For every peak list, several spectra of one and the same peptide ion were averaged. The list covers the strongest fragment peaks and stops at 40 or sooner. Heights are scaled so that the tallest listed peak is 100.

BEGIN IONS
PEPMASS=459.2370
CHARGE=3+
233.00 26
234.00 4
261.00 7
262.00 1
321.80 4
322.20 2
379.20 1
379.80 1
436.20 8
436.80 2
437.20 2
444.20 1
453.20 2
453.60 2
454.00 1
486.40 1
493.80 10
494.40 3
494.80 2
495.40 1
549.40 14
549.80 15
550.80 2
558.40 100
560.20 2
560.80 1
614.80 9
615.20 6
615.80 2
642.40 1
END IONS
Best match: FIEDNDRPTLR (prob. 99%)
Explained intensity: 76%; Stretches of unproven order: N5-D6, R7-R11
Interpreted peaks: 233.00: a2, 261.00: b2, 321.80: y5++, 436.20: y7++, 493.80: y8++, 549.40: y9-H2O++, 558.40: y9++, 614.80: y10++

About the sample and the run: Sample source (organism): Danio rerio. These are CID spectra. Fragment tolerance: 0.5 m/z.